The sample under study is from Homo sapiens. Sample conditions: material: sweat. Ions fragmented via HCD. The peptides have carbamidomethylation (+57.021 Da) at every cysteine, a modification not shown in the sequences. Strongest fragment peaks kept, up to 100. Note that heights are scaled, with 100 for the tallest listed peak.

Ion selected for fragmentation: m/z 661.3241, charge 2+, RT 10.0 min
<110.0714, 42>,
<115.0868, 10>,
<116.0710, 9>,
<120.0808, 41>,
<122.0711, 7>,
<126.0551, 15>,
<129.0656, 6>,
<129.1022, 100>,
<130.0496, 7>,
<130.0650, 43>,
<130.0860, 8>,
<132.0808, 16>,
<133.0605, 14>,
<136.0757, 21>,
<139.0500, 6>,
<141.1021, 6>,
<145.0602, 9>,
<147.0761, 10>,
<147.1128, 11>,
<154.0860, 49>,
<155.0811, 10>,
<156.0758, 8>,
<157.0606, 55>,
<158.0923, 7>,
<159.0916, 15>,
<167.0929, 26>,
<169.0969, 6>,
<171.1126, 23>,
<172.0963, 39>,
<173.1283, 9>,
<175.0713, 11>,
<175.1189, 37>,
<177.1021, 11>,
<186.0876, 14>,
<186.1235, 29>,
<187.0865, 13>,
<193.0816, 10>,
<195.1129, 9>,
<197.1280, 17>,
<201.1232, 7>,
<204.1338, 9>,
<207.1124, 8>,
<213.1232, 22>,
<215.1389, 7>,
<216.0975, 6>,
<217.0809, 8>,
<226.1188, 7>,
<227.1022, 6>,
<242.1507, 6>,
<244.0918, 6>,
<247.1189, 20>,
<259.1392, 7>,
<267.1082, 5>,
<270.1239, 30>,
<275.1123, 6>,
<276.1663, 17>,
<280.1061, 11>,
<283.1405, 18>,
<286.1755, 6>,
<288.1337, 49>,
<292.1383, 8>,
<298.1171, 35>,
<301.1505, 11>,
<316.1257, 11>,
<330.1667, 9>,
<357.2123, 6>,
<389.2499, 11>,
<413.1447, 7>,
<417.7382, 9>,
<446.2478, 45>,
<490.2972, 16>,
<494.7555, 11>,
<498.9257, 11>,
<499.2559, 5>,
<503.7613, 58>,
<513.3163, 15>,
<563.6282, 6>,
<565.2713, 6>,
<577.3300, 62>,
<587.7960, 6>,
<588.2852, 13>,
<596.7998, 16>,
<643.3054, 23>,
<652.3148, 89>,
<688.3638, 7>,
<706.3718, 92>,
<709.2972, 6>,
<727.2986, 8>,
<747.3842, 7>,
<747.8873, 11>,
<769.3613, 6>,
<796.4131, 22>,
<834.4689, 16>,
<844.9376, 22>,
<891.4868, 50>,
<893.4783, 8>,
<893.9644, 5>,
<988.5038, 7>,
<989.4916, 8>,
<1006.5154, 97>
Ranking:
  EWDGKESTITR: confident, 99%
Elemental formula: C56H88N16O21
Precursor mass error: +2.0 ppm
Share of listed intensity explained: 46%
Cleavages seen: 10 of 10
Observed mass: 1320.634 Da
Stretches of unproven order: none
Annotation: 158.0923 [y1-17] | 159.0916 [W immonium] | 175.1189 [y1] | 186.1235 [int(GK)] | 197.1280 [int(TI-18)] | 215.1389 [int(TI)] | 217.0809 [int(ES)] | 259.1392 [y2-17] | 276.1663 [y2] | 288.1337 [a2] | 298.1171 [b2-18] | 301.1505 [int(DGK)] | 316.1257 [b2] | 389.2499 [y3] | 413.1447 [b3-18] | 417.7382 [y7^2+] | 446.2478 [y8^2+] | 490.2972 [y4] | 494.7555 [y9-18^2+] | 503.7613 [y9^2+] | 577.3300 [y5] | 587.7960 [y10-18^2+] | 588.2852 [y10-17^2+] | 596.7998 [y10^2+] | 652.3148 [prec-18^2+] | 688.3638 [y6-18] | 706.3718 [y6] | 727.2986 [b6-18] | 834.4689 [y7] | 891.4868 [y8] | 988.5038 [y9-18] | 989.4916 [y9-17] | 1006.5154 [y9]